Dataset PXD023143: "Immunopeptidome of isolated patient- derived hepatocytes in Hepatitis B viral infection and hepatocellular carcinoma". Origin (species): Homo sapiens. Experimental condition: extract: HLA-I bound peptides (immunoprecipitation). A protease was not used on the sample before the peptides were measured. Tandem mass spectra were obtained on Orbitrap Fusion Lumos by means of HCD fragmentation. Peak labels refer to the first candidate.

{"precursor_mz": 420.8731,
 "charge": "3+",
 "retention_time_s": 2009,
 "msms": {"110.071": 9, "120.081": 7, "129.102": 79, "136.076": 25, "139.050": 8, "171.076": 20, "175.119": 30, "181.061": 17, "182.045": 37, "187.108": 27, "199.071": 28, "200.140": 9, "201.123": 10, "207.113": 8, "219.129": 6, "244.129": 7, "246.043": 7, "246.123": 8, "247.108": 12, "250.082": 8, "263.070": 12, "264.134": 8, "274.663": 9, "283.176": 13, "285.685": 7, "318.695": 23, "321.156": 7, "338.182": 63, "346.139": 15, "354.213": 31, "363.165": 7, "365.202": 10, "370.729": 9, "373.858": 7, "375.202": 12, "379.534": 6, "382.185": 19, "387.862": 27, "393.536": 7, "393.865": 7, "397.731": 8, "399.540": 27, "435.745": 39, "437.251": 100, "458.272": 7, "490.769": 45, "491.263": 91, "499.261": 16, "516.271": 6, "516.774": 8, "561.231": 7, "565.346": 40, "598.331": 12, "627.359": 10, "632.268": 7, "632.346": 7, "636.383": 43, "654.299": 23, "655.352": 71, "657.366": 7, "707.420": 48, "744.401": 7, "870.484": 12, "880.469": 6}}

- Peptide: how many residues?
  Number of residues: 10.

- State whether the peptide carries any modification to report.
  Yes. What should be reported: oxidation on M2.

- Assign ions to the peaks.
  Y immonium 136.076 | y1 175.119 | b2-CH4SO 199.071 | int(AK) 200.140 | y3++ 219.129 | b2 263.070 | y4-NH3++ 274.663 | y4++ 283.176 | y5++ 318.695 | y2-NH3 321.156 | y2 338.182 | y6++ 354.213 | int(QYA) 363.165 | p-CH4SO+++ 399.540 | y7++ 435.745 | y3 437.251 | y8-NH3++ 491.263 | b5-CH4SO 561.231 | y4 565.346 | b6-CH4SO 632.268 | y5 636.383 | y6 707.420 | y7 870.484

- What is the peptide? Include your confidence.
  1. DM[Oxidation]QYAAKVYR	0.99

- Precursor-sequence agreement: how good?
  Expected m/z 420.8729; deviation +0.5 ppm.